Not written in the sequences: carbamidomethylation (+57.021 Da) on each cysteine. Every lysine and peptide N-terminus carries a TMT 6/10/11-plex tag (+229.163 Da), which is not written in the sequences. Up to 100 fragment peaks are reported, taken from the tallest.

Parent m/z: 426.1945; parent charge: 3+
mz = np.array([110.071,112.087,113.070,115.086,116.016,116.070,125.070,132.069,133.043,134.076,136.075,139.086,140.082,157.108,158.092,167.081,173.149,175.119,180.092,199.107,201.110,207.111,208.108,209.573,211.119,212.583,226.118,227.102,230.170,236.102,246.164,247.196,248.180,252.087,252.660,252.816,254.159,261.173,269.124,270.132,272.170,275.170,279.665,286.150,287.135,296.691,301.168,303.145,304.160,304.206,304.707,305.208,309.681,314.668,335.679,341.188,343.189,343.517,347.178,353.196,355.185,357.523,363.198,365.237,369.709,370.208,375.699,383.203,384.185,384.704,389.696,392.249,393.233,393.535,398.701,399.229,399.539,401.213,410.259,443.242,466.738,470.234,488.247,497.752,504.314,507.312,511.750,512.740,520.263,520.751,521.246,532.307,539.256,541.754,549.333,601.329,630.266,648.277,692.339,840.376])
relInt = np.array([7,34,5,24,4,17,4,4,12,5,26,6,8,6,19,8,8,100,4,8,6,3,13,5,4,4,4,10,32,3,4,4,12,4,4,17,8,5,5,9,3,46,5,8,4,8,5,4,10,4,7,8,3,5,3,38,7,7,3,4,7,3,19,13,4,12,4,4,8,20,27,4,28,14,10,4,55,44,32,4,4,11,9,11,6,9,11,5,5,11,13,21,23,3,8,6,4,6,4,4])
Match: YRCS(ph)PER
Estimated probability: 99%
Modified residues: phosphorylation on S4; Chemical formula: C47[13C]4H83N15[15N]O18PS; Calculated monoisotopic mass: 1275.5634 Da; Precursor error: -1.4 ppm; Matched intensity: 44%; Backbone bonds with an ion: 6 of 6; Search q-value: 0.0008; Protein match: Pleckstrin homology domain-containing family G member 3 (PLEKHG3, A1L390); Protein positions: 420-426; Observed mass: 1275.562 Da
Peak annotations: Imm-R-NH3 112.087, Imm-C(cam) 133.043, Imm-Y 136.075, y1-H2O 157.108, y1-NH3 158.092, y1 175.119, y3++ 201.110, cleaved tag 230.170, b2++ 275.170, y2-H2O 286.150, y2-NH3 287.135, y2 304.160, b3++ 355.185, a1 365.237, y3-H2O 383.203, y3-NH3 384.185, b4-H3PO4++ 389.696, b1 393.233, parent-H3PO4+++ 393.535, y3 401.213, y4-H3PO4 470.234, b2-NH3 532.307, b2 549.333, y5-H3PO4 630.266, b3-NH3 692.339

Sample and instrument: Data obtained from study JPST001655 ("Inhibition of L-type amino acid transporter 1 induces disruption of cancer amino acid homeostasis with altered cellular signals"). Material from Homo sapiens was analysed. Recorded for this sample: material: biliary tract cancer cells; strain: KKU-100; time: 15 min; extract: Fe(III)-IMAC phosphopeptide enrichment. Proteolysis was carried out with trypsin. Mass spectrometer: Q Exactive.